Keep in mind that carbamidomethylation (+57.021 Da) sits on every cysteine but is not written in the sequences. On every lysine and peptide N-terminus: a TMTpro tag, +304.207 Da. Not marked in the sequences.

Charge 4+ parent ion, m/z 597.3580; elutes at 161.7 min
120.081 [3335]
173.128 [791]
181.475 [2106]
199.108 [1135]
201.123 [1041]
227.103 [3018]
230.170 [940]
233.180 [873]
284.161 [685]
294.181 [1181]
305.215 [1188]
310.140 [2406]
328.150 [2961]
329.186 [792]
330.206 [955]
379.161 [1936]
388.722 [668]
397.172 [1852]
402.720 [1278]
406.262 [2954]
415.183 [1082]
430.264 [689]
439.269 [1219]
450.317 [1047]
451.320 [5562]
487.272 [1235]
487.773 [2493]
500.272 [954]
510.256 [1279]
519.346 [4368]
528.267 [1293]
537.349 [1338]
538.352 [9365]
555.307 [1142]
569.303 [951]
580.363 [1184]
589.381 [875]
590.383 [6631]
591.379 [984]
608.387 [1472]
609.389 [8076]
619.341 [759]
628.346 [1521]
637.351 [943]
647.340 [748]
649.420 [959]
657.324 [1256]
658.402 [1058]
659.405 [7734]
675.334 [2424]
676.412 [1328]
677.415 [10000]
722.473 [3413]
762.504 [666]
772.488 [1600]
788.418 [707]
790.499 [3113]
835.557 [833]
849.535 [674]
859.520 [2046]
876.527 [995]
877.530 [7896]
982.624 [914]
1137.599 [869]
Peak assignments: 451.320 is y1; 538.352 is y2; 609.389 is y3; 722.473 is y4; 835.557 is y5; 982.624 is y6; 406.262 is b1; 519.346 is b2; 590.383 is b3; 677.415 is b4; 790.499 is b5; 877.530 is b6; 591.379 is y3-H2O; 659.405 is b4-H2O; 772.488 is b5-H2O; 859.520 is b6-H2O; 649.420 is a4; 762.504 is a5; 849.535 is a6; 173.128 is internal SL-CO; 199.108 is internal PE-CO; 201.123 is internal SL; 227.103 is internal PE; 310.140 is internal PET-H2O; 328.150 is internal PET; 415.183 is internal SPET; 528.267 is internal PETSL; 675.334 is internal PETSLF; 120.081 is imm F; 305.215 is cleaved tag
Possible identities:
1. TLASLSPETSLFIIASK [99%]
PTMs: only the fixed ones
Chemical formula: C97[13C]14H186N20[15N]4O32
Theoretical neutral mass: 2385.4016 Da
Precursor error: +0.5 ppm
Bond coverage: 12 of 16
Measured neutral mass: 2385.403 Da
Residues whose order the peaks leave open: P7-L11

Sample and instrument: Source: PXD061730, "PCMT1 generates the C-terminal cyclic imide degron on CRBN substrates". Organisms in this study: Homo sapiens and Mus musculus. Sample details: run type: fraction series; material: hippocampus; tmt channels: wild type and Crbn knockout mice (4 each); fraction: 10. The sample was digested using trypsin. Fragmentation was carried out by HCD, with Orbitrap Eclipse as the instrument.